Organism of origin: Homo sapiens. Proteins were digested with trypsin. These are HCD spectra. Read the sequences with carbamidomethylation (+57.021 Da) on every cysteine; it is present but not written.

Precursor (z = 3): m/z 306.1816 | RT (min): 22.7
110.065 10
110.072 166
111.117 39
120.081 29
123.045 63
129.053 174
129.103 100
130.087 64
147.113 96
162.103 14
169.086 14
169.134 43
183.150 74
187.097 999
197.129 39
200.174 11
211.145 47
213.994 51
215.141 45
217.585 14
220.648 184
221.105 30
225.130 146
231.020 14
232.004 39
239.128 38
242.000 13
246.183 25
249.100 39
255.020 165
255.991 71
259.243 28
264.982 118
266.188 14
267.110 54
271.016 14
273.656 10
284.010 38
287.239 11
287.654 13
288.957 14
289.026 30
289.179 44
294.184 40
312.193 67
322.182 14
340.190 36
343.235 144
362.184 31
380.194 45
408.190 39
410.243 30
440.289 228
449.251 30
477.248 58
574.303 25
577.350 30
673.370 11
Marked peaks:
110.072	imm(H)
129.103	y1-H2O
130.087	y1-NH3
147.113	y1
183.150	a2
211.145	b2
220.648	y4^2
239.128	b4^2
246.183	y2
287.654	b5^2
289.179	y5^2
294.184	PPV internal
312.193	a3
322.182	b3-H2O
340.190	b3
343.235	y3
362.184	LEH-H2O internal
380.194	LEH internal
410.243	y7^2
440.289	y4
449.251	a4
477.248	b4
574.303	b5
577.350	y5
Potential peptides:
1) PLEHPPVK	99%
Modified residues: none
Formula: C43H69N11O11
Calculated mass: 915.5178 Da
Precursor error: +5.6 ppm
Cleavages seen: 7 of 7
Source protein: tRNA-splicing endonuclease subunit Sen2 (TSEN2, Q8NCE0)
Position in protein: 135-142
Organism: Homo sapiens
Measured neutral mass: 915.523 Da